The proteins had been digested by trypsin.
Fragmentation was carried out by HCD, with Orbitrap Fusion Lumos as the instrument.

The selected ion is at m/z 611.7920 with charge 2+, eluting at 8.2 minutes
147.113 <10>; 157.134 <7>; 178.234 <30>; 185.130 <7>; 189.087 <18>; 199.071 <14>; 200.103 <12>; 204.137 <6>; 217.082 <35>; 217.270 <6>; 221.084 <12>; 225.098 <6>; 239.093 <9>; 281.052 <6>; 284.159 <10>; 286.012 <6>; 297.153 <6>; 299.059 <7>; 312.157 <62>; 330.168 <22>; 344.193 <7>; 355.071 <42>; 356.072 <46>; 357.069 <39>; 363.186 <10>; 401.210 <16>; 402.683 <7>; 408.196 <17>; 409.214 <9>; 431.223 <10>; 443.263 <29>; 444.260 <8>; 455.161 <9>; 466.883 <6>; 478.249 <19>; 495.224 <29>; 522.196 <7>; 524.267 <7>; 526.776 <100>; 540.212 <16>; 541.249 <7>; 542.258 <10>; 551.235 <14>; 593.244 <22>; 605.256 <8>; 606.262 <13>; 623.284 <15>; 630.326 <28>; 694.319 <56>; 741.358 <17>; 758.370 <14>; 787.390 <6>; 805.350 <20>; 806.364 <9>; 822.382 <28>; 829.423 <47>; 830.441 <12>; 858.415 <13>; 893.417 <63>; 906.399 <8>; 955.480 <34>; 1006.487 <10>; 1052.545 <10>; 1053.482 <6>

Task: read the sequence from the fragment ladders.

The uncharged mass of the precursor at m/z 611.7920 (2+) is 1221.569 Da.

y series, read from the C-terminus, beginning at water plus a proton (19.018):
y1 147.113: +128.095 = K
y2 204.137: +57.024 = G
y4 408.196: +204.059 = a gap consistent with C + T, or G + M(+15.99)
y5 495.224: +87.028 = S
y6 623.284: +128.060 = Q
y7 694.319: +71.035 = A
y8 822.382: +128.063 = Q
y9 893.417: +71.035 = A
y10 1006.487: +113.070 = L/I
Interval from the last y ion to the full peptide (MH+): 216.09 = a gap consistent with C + L/I, or D + T, or E + S

For the b series, read from the N-terminus and start from a proton (1.007):
b2 217.082: +216.075 = a gap consistent with C + L/I, or D + T, or E + S
b3 330.168: +113.086 = L/I
b4 401.210: +71.042 = A

Partial sequence: {216.075}LAQAQS{204.059}GK. L = Leu or Ile.

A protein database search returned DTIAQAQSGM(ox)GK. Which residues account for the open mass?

Gap 216.075 -> DT (216.075)
Gap 204.059 -> GM(ox) (204.057)
Total: 1221.566 Da calculated, 1221.569 Da from the precursor.

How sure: 99%
Peak labels:
* 147.11 = y1
* 189.09 = a2
* 199.07 = b2-H2O
* 204.14 = y2
* 217.08 = b2
* 312.16 = b3-H2O
* 330.17 = b3
* 344.19 = y4-CH4SO
* 401.21 = b4
* 402.68 = y8-H2O++
* 408.20 = y4
* 431.22 = y5-CH4SO
* 495.22 = y5
* 606.26 = y6-NH3
* 623.28 = y6
* 630.33 = y7-CH4SO
* 694.32 = y7
* 805.35 = y8-NH3
* 822.38 = y8
* 829.42 = y9-CH4SO
* 893.42 = y9
* 1006.49 = y10